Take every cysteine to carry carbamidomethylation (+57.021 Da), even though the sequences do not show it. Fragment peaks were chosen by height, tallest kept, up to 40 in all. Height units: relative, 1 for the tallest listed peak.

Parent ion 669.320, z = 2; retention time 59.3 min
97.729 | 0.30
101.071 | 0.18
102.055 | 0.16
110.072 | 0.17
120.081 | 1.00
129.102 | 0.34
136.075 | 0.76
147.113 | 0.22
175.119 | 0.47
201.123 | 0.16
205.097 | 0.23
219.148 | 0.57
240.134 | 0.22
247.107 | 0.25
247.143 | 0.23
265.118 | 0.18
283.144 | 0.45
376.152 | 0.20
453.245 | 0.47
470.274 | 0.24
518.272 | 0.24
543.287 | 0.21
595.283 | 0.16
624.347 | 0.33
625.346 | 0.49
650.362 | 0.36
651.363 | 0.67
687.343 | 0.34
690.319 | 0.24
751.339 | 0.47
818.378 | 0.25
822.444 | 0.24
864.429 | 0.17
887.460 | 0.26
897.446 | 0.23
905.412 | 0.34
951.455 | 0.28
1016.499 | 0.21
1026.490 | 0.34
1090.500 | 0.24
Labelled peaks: 175.119 y1 | 751.339 y6 | 687.343 y6-CH4SO | 951.455 y8 | 887.460 y8-CH4SO | 240.134 b3-H2O | 1016.499 y9-CH4SO | 101.071 immonium Q | 864.429 y7 | 102.055 immonium E
Call: ASVESLSQDVM[+15.9949]R (90%)
Modified residues: oxidation on M11
Monoisotopic mass: 1336.6293 Da
Share of listed intensity explained: 21%
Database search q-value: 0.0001
Protein: Vacuolar protein sorting-associated protein 52 homolog (Vps52, Q8C754)
Measured neutral mass: 1336.625 Da

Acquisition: Sample origin: Mus musculus. The sample: material: whole brain; genotype: microglia-specific Grb2 knockout (Cx3cr1-Cre Grb2 fl/fl); health: hydrocephalus. Enzyme: trypsin. Acquired on Q Exactive Plus with HCD.